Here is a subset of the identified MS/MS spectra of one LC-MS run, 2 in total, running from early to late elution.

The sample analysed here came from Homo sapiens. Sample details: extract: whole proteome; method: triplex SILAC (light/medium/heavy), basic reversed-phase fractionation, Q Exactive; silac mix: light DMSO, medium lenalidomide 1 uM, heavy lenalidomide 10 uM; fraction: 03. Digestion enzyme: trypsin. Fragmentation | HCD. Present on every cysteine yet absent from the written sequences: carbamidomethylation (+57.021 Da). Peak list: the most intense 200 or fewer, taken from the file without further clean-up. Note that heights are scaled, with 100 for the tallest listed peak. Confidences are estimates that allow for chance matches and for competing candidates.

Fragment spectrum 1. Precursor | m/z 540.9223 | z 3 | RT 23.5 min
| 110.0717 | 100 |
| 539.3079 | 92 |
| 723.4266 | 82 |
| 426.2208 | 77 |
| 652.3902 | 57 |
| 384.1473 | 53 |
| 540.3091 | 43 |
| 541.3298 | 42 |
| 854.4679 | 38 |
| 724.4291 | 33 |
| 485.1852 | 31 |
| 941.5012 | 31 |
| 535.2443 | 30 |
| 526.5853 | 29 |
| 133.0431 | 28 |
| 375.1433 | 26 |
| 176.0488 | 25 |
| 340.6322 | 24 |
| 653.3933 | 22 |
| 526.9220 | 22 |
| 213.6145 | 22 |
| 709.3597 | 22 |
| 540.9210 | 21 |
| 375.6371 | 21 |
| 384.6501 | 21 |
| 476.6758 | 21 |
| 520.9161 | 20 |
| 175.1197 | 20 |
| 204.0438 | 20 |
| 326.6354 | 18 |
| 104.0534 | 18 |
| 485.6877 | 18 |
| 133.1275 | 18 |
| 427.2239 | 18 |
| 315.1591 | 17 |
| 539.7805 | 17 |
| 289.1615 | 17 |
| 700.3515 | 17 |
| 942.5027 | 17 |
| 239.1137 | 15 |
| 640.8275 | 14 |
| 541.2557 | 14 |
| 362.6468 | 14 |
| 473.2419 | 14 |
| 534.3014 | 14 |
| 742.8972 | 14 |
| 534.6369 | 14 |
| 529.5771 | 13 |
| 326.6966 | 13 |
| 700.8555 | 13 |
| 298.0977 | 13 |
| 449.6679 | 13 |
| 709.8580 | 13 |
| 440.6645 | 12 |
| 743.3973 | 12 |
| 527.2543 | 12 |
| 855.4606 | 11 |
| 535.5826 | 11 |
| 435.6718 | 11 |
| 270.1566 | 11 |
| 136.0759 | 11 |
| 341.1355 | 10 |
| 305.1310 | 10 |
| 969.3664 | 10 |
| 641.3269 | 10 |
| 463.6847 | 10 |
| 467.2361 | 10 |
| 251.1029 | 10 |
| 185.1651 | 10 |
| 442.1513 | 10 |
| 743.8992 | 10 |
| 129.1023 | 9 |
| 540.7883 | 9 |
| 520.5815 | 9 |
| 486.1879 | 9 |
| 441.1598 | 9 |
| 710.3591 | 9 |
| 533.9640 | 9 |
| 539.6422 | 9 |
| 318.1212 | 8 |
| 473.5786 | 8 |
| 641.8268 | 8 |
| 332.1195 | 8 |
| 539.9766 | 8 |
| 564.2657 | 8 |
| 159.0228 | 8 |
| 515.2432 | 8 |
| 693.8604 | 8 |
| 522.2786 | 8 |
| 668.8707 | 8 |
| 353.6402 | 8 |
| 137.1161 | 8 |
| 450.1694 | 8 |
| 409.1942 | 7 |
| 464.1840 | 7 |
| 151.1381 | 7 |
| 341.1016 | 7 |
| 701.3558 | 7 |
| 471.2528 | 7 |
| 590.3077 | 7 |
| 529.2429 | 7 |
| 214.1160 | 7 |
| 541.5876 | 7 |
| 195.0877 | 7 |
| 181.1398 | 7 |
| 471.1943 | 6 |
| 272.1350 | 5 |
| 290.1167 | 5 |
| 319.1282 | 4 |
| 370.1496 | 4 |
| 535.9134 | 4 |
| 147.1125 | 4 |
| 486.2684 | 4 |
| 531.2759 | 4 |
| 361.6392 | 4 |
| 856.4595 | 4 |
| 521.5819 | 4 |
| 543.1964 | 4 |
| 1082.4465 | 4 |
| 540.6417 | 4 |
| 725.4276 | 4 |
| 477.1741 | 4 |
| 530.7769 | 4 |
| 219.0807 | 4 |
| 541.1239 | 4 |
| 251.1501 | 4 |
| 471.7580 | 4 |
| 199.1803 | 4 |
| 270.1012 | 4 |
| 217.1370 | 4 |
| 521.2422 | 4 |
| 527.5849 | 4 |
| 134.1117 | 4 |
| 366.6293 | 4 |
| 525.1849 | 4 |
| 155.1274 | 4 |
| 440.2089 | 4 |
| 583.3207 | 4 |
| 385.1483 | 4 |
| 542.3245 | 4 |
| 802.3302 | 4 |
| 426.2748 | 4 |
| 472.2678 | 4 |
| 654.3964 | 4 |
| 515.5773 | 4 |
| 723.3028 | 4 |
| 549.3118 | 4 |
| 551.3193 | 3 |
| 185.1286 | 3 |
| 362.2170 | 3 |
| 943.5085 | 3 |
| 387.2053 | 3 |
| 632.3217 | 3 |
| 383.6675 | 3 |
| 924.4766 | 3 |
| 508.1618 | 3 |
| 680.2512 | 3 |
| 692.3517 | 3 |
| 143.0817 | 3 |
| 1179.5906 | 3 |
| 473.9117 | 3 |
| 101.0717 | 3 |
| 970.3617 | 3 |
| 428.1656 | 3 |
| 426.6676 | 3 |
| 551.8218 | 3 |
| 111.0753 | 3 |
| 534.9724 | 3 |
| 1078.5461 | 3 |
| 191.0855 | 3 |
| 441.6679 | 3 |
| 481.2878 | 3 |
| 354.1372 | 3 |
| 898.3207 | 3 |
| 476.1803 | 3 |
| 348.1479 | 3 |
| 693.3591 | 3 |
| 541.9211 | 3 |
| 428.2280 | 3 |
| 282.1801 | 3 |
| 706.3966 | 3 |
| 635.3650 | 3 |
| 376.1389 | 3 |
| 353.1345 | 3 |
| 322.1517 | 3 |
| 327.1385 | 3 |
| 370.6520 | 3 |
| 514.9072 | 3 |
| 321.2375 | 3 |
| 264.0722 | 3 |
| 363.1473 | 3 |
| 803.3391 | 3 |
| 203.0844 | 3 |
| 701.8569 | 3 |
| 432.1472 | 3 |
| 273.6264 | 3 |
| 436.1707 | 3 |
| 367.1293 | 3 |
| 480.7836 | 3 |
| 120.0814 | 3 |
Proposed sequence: [Carbamyl]-CHTTHSMALIHNR (99%)
Formula: C65H105N25O20S2 | Theoretical neutral mass: 1619.7409 Da
Peak annotations:
104.0534 → M immonium
110.0717 → H immonium
111.0753 → H immonium isotope
133.0431 → C(cam) immonium
175.1197 → y1
176.0488 → a1
185.1286 → internal-AL
191.0855 → internal-SM-CO
203.0844 → internal-MA
204.0438 → b1
213.6145 → y3++
214.1160 → y3++ isotope
219.0807 → internal-SM
239.1137 → internal-HT
251.1501 → internal-IH
270.1566 → y4++
272.1350 → y2-NH3
289.1615 → y2
290.1167 → internal-SMA
326.6966 → y5++
340.6322 → b5++
341.1016 → b2
341.1355 → b5++ isotope
362.2170 → y6++
375.1433 → b6-H2O++
384.1473 → b6++
384.6501 → b6++ isotope
385.1483 → b6++ 2nd isotope
409.1942 → y3-NH3
426.2208 → y3
427.2239 → y3 isotope
428.2280 → y3 2nd isotope
440.6645 → b7-H2O++
442.1513 → b3
449.6679 → b7++
450.1694 → b7++ isotope
471.2528 → y8++
471.7580 → y8++ isotope
473.2419 → y12+++
473.5786 → y12+++ isotope
473.9117 → y12+++ 2nd isotope
476.1803 → b8-H2O++
485.1852 → b8++
485.6877 → b8++ isotope
486.1879 → b8++ 2nd isotope
522.2786 → y4-NH3
525.1849 → b4-H2O
530.7769 → y9-H2O++
531.2759 → y9-NH3++
535.2443 → prec-NH3+++
535.5826 → prec-NH3+++ isotope
535.9134 → prec-NH3+++ 2nd isotope
539.3079 → y4
540.9210 → prec+++
541.2557 → prec+++ isotope
541.5876 → prec+++ 2nd isotope
541.9211 → prec+++ 3rd isotope
543.1964 → b4
590.3077 → y10++
632.3217 → y11-NH3++
635.3650 → y5-NH3
640.8275 → y11++
641.3269 → y11++ isotope
641.8268 → y11++ 2nd isotope
652.3902 → y5
653.3933 → y5 isotope
654.3964 → y5 2nd isotope
680.2512 → b5
700.3515 → y12-H2O++
700.8555 → y12-H2O++ isotope
701.3558 → y12-H2O++ 2nd isotope
701.8569 → y12-H2O++ 3rd isotope
706.3966 → y6-NH3
709.3597 → y12++
709.8580 → y12++ isotope
710.3591 → y12++ 2nd isotope
723.4266 → y6
724.4291 → y6 isotope
725.4276 → y6 2nd isotope
854.4679 → y7
898.3207 → b7
924.4766 → y8-NH3
941.5012 → y8
942.5027 → y8 isotope
943.5085 → y8 2nd isotope
969.3664 → b8
970.3617 → b8 isotope
1078.5461 → y9
1082.4465 → b9
1179.5906 → y10

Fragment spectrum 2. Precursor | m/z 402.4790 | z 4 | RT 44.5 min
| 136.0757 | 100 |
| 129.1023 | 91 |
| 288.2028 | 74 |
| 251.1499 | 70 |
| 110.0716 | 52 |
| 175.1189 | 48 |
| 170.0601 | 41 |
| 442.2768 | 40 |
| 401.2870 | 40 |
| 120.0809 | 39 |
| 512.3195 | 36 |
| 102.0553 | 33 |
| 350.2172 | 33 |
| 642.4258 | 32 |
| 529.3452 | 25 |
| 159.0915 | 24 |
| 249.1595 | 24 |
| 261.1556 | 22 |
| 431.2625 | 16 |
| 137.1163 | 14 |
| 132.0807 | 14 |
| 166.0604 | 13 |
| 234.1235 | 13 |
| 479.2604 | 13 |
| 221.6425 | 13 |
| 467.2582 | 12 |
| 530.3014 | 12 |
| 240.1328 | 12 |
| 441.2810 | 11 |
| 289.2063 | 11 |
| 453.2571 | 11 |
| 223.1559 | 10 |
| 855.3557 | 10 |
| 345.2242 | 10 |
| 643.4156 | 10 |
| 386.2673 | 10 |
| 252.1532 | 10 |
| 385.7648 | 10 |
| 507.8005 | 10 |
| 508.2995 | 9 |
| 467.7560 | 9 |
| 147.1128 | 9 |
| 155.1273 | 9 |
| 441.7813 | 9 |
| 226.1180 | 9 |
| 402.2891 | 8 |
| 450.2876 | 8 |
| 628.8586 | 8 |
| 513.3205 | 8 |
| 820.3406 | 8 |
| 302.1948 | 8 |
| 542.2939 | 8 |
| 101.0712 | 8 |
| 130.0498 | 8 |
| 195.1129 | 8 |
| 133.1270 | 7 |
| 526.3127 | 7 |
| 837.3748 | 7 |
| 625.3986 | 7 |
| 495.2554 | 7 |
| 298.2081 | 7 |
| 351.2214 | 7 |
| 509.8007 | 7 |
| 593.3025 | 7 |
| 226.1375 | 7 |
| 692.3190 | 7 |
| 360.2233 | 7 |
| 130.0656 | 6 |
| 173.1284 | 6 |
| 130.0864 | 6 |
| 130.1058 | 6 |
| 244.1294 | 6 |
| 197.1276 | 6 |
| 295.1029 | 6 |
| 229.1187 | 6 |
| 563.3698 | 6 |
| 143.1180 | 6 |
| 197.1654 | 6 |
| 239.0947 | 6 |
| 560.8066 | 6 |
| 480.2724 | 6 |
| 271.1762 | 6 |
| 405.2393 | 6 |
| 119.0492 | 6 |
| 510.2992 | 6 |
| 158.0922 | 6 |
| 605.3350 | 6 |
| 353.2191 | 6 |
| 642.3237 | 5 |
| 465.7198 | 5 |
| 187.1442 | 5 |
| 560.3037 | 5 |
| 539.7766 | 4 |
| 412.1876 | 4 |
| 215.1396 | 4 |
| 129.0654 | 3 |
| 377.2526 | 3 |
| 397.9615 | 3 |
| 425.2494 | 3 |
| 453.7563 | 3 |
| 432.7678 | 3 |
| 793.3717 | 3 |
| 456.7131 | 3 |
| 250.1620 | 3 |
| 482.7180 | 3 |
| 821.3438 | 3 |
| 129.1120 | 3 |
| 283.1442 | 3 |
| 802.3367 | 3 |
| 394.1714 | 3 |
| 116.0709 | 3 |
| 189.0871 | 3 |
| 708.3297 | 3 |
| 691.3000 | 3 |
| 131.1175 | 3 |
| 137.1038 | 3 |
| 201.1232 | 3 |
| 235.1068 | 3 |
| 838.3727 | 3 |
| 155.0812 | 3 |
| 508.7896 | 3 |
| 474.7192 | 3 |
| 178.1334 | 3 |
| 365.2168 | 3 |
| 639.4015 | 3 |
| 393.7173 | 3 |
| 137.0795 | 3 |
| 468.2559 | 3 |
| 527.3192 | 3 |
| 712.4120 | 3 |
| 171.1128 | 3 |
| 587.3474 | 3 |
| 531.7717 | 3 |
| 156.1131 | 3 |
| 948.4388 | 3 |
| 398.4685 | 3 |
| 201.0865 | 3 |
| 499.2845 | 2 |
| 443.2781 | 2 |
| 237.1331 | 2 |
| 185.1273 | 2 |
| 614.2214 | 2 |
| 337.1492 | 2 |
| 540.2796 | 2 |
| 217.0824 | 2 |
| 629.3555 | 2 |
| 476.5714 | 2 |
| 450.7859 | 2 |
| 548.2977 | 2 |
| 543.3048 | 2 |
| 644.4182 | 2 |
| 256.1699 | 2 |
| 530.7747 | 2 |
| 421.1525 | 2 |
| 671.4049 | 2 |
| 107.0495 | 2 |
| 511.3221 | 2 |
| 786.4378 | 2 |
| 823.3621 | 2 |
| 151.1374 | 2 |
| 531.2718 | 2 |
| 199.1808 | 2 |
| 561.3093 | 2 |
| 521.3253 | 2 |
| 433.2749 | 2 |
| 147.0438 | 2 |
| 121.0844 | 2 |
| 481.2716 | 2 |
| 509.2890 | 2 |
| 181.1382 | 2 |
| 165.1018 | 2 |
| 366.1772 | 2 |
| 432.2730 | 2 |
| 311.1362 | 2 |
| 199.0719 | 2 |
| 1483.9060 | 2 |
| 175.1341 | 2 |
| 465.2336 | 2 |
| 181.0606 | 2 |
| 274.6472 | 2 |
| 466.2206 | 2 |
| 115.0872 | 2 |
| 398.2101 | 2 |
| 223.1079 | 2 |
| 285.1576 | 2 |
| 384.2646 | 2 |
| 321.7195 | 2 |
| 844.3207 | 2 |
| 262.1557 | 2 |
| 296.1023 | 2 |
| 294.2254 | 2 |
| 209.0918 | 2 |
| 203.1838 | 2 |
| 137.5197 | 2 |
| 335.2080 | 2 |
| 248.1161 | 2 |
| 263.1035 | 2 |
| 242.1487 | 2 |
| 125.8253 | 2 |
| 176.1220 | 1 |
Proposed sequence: LHVENDEKLQLLR (99%)
Formula: C70H119N21O22 | Theoretical neutral mass: 1605.8839 Da
Peak annotations:
101.0712 → Q immonium
102.0553 → E immonium
110.0716 → H immonium
129.1120 → R immonium
158.0922 → y1-NH3
175.1189 → y1
176.1220 → y1 isotope
223.1559 → a2
240.1328 → b4++
251.1499 → b2
252.1532 → b2 isotope
271.1762 → y2-NH3
288.2028 → y2
289.2063 → y2 isotope
321.7195 → y5++
350.2172 → b3
351.2214 → b3 isotope
366.1772 → internal-HVE
377.2526 → y6-NH3++
385.7648 → y6++
441.2810 → y7-H2O++
441.7813 → y7-H2O++ isotope
450.2876 → y7++
450.7859 → y7++ isotope
474.7192 → b8-NH3++
479.2604 → b4
499.2845 → y8-NH3++
507.8005 → y8++
508.2995 → y8++ isotope
512.3195 → y4-NH3
513.3205 → y4-NH3 isotope
529.3452 → y4
530.7747 → b9-H2O++
531.2718 → b9-H2O++ isotope
531.7717 → b9-H2O++ 2nd isotope
539.7766 → b9++
540.2796 → b9++ isotope
593.3025 → b5
625.3986 → y5-NH3
642.4258 → y5
691.3000 → b6-NH3
708.3297 → b6
820.3406 → b7-NH3
821.3438 → b7-NH3 isotope
837.3748 → b7
838.3727 → b7 isotope
948.4388 → b8-NH3